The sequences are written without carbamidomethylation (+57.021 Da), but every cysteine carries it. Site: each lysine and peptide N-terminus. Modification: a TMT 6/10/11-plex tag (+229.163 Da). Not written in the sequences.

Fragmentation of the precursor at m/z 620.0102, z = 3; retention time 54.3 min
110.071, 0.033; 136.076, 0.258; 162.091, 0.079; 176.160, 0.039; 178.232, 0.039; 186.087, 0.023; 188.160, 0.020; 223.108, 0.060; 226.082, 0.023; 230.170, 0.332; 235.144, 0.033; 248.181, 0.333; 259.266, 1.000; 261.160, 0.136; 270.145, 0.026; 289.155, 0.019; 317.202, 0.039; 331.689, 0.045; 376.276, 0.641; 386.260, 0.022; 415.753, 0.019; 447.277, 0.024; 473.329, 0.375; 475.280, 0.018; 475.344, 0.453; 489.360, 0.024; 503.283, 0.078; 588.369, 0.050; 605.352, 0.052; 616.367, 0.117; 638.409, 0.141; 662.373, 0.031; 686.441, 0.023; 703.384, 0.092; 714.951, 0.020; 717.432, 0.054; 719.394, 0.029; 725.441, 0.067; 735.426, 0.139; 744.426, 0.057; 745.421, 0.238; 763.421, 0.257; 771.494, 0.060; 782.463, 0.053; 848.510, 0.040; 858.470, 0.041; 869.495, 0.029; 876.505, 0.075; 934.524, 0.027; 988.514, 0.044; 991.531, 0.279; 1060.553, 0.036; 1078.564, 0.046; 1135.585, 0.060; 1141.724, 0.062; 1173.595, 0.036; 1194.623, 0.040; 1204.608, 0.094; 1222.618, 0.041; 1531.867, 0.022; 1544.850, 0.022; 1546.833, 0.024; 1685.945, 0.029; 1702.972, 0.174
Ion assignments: 230.17 [intact tag], 317.20 [b1], 376.28 [y1], 473.33 [y2], 503.28 [b2], 588.37 [a3], 616.37 [b3], 686.44 [y4], 744.43 [b4], 858.47 [b5]
Call: SWLQNENANVPK (high, 99%)
Calculated monoisotopic mass: 1857.0150 Da
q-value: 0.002
Organism: Bacillus subtilis
Measured neutral mass: 1857.009 Da
Residues the ladder does not order: E6-A8, N9-V10

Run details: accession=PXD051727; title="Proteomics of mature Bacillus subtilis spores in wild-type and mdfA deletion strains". The sample comes from Bacillus subtilis PY79. Sample conditions: strain: PY79; material: mature spores; extract: high pH reversed-phase peptide fraction; fraction: 5. Protease: trypsin. Data acquired on Orbitrap Fusion.